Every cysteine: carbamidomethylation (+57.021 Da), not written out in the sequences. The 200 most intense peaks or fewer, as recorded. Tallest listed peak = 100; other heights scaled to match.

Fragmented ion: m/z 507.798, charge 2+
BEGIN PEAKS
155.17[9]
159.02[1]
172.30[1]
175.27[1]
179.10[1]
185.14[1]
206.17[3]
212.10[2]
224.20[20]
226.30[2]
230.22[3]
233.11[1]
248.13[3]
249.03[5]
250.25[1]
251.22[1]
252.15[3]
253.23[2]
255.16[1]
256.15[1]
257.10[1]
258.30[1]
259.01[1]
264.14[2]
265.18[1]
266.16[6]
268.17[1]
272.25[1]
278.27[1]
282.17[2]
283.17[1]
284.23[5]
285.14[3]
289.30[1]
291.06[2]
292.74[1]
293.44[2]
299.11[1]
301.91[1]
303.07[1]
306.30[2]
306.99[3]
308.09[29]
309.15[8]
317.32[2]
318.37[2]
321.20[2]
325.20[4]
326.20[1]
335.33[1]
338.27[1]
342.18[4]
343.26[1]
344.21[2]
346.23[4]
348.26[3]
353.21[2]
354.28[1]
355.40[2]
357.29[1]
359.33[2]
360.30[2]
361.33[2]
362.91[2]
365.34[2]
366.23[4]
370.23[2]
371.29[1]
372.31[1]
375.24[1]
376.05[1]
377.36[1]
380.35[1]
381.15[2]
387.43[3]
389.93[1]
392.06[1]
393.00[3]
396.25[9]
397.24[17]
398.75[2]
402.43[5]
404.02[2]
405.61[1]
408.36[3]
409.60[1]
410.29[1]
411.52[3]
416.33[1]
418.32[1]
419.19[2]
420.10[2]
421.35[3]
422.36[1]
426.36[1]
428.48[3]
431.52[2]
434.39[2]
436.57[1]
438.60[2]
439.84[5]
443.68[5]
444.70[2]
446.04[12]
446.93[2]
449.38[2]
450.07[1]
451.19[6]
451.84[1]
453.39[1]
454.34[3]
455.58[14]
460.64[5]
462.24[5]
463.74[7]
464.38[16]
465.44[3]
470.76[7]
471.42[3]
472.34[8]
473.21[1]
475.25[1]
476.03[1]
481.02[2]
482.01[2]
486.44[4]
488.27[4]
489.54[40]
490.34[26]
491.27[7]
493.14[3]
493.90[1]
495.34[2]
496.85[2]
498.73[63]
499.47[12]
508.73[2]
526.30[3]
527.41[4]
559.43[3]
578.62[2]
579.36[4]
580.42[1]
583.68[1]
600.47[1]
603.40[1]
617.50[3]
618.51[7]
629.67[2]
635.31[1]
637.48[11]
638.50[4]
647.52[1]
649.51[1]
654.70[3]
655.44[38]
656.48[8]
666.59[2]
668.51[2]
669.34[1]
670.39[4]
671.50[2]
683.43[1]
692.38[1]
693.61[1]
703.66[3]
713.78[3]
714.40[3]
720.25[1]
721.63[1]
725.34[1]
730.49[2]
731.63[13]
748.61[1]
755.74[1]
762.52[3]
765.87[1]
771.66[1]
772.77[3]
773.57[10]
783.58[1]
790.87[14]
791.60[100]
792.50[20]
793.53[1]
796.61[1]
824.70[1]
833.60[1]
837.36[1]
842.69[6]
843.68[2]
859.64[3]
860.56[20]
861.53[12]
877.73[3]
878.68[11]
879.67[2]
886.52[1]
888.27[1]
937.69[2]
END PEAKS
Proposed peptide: SK[Label:13C(6)15N(2)]K[Label:13C(6)15N(2)]EELEK[Label:13C(6)15N(2)]
Certainty: high
PTMs: a heavy SILAC label on K2, a heavy SILAC label on K3 and a heavy SILAC label on K8
Calculated mass: 1013.5819 Da
Share of listed intensity explained: 50%
Bond coverage: 7 of 7
Organism: Staphylococcus aureus
Annotated peaks: 155.17 = y1, 284.23 = y2, 397.24 = y3, 526.30 = y4, 655.44 = y5, 791.60 = y6, 396.25 = y6²⁺, 464.38 = y7²⁺, 224.20 = b2, 360.30 = b3, 489.54 = b4, 618.51 = b5, 731.63 = b6, 860.56 = b7, 637.48 = y5-H2O, 773.57 = y6-H2O, 455.58 = y7-H2O²⁺, 206.17 = b2-H2O, 471.42 = b4-H2O, 472.34 = b4-NH3, 498.73 = precursor-H2O²⁺, 473.21 = b4-NH3 isotope, 656.48 = y5 isotope, 792.50 = y6 isotope, 861.53 = b7 isotope

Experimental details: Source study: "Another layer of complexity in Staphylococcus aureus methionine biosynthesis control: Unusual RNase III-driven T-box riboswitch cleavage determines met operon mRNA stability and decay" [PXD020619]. Species sampled: Staphylococcus aureus subsp. aureus str. Newman. The protease here was trypsin. Fragmentation method: CID. Low-resolution MS/MS; allow 0.5 m/z on fragment masses.